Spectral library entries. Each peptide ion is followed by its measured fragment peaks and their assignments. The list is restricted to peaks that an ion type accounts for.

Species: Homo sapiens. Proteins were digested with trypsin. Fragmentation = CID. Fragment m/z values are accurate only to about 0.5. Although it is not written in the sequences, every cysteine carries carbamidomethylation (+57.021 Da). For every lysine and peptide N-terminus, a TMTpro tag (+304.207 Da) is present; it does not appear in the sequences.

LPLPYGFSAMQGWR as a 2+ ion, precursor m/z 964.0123
(390.34, 18%) "a_1"
(418.31, 69%) "b_1 or y_3"
(600.51, 6%) "a_3"
(628.46, 28%) "b_3"
(629.43, 6%) "b_3 isotope"
(650.35, 4%) "y_11 2+"
(677.38, 3%) "y_5"
(748.39, 3%) "y_6"
(817.46, 3%) "y_7-H2O"
(835.45, 6%) "y_7"
(888.57, 6%) "b_5"
(889.52, 3%) "b_5 isotope"
(1039.52, 9%) "y_9"
(1040.52, 5%) "y_9 isotope"
(1092.64, 4%) "b_7"
(1093.58, 2%) "b_7 isotope"
(1299.62, 41%) "y_11"
(1300.66, 34%) "y_11 isotope"
(1509.74, 100%) "y_13"
(1510.73, 87%) "y_13 isotope"
Est. probability: 99%

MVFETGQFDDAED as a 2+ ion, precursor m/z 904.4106
(431.11, 11%) "y_4-H2O"
(436.28, 30%) "b_1"
(449.15, 10%) "y_4"
(535.35, 63%) "b_2"
(536.36, 10%) "b_2 isotope"
(564.15, 13%) "y_5"
(682.37, 44%) "b_3"
(683.40, 15%) "b_3 isotope"
(711.24, 46%) "y_6"
(712.18, 8%) "y_6 isotope"
(811.45, 100%) "b_4"
(812.40, 30%) "b_4 isotope"
(839.29, 15%) "y_7"
(912.51, 29%) "b_5"
(913.50, 10%) "b_5 isotope"
(969.56, 18%) "b_6"
(997.37, 51%) "y_9"
(998.40, 16%) "y_9 isotope"
(1097.56, 83%) "b_7"
(1098.59, 39%) "b_7 isotope"
(1126.41, 27%) "y_10"
(1127.36, 8%) "y_10 isotope"
(1244.63, 48%) "b_8"
(1245.61, 22%) "b_8 isotope"
(1273.47, 26%) "y_11"
(1274.48, 17%) "y_11 isotope"
(1359.64, 20%) "b_9"
(1360.66, 10%) "b_9 isotope"
(1372.53, 10%) "y_12"
(1373.57, 7%) "y_12 isotope"
(1474.68, 15%) "b_10"
(1475.76, 7%) "b_10 isotope"
(1545.70, 25%) "b_11"
(1546.73, 14%) "b_11 isotope"
Est. probability: 99%

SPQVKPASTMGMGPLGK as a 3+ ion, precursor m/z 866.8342
(392.37, 30%) "b_1"
(451.45, 12%) "y_1"
(508.46, 31%) "y_2"
(575.12, 90%) "b_5 2+"
(617.50, 9%) "b_3"
(659.17, 27%) "b_7 2+"
(688.56, 10%) "a_4"
(702.47, 14%) "b_8 2+"
(716.56, 18%) "b_4"
(718.61, 60%) "y_4"
(719.58, 18%) "y_4 isotope"
(726.17, 12%) "y_12 2+"
(736.79, 11%) "y_16 3+"
(744.02, 16%) "b_9-H2O 2+"
(753.24, 25%) "b_9 2+"
(757.64, 13%) "y_5-H2O"
(775.65, 70%) "y_5"
(776.61, 25%) "y_5 isotope"
(809.77, 19%) "b_10-H2O 2+"
(818.75, 42%) "b_10 2+"
(847.30, 33%) "b_11 2+"
(906.64, 14%) "y_6"
(912.82, 81%) "b_12 2+"
(941.28, 100%) "b_13 2+"
(963.67, 47%) "y_7"
(964.67, 18%) "y_7 isotope"
(991.81, 12%) "y_14 2+"
(1046.43, 31%) "b_15 2+"
(1074.92, 12%) "b_16 2+"
(1094.69, 17%) "y_8"
(1095.75, 13%) "y_8 isotope"
(1104.41, 87%) "y_16 2+"
(1148.82, 28%) "b_5"
(1149.80, 12%) "b_5 isotope"
(1195.75, 9%) "y_9"
(1282.76, 11%) "y_10"
(1450.84, 33%) "y_12"
(1451.81, 25%) "y_12 isotope"
Est. probability: 99%

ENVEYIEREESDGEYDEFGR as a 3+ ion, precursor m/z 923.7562
(379.24, 6%) "y_3"
(508.29, 20%) "y_4"
(509.26, 7%) "y_4 isotope"
(548.46, 5%) "b_2"
(647.40, 4%) "b_3"
(734.09, 5%) "b_9 2+"
(776.49, 15%) "b_4"
(777.57, 6%) "b_4 isotope"
(786.36, 13%) "y_6"
(787.35, 6%) "y_6 isotope"
(795.09, 18%) "y_13 2+"
(798.67, 17%) "b_10 2+"
(899.64, 100%) "b_12 2+"
(939.54, 5%) "b_5"
(972.47, 61%) "y_8"
(973.45, 35%) "y_8 isotope"
(992.70, 17%) "b_14 2+"
(997.72, 18%) "y_16 2+"
(1052.65, 5%) "b_6"
(1131.78, 52%) "b_16 2+"
(1168.79, 8%) "y_19 2+"
(1174.52, 8%) "y_10"
(1175.53, 5%) "y_10 isotope"
(1181.68, 7%) "b_7"
(1182.68, 6%) "b_7 isotope"
(1196.28, 15%) "b_17 2+"
(1269.81, 6%) "b_18 2+"
(1298.37, 9%) "b_19 2+"
Est. probability: 99%